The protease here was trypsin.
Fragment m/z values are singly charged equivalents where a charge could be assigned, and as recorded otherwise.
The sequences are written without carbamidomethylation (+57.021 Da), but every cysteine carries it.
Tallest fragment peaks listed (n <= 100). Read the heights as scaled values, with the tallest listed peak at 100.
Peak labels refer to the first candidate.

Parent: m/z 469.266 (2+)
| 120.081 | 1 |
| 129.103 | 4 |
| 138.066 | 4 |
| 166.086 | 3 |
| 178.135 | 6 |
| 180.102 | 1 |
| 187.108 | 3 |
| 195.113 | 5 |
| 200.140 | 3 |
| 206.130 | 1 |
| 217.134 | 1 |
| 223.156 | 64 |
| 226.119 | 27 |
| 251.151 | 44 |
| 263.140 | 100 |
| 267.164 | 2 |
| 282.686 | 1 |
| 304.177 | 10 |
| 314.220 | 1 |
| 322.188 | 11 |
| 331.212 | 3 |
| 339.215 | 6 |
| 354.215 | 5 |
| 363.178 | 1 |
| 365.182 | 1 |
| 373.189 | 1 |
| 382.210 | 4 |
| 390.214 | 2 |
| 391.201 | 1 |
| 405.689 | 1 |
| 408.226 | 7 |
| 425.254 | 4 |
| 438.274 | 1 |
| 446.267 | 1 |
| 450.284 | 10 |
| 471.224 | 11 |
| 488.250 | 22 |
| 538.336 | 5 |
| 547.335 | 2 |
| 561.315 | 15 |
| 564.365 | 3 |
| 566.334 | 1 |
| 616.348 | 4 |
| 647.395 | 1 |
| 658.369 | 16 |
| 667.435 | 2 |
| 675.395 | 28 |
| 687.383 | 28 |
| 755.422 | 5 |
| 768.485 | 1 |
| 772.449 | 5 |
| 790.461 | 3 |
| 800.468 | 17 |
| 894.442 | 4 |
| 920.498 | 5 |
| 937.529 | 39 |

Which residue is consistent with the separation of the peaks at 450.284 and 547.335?
The two peaks differ by 97.051; this matches proline (P), residue mass 97.053.

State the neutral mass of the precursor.
936.517 Da, where the mass equals 2 times (m/z − 1.00728).

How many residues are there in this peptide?
It has 8 residues.

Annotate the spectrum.
166.086 (y1), 263.140 (y2), 391.201 (y3), 488.250 (y4), 616.348 (y5), 687.383 (y6), 800.468 (y7), 251.151 (b2), 322.188 (b3), 450.284 (b4), 547.335 (b5), 675.395 (b6), 772.449 (b7), 373.189 (y3-H2O), 471.224 (y4-NH3), 304.177 (b3-H2O), 217.134 (b4-NH3++), 658.369 (b6-NH3), 755.422 (b7-NH3), 223.156 (a2), 647.395 (a6), 937.529 (parent), 200.140 (int AK), 226.119 (int PQ), 354.215 (int KPQ), 425.254 (int AKPQ), 120.081 (immonium F)

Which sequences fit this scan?
HIAKPQPF [99%]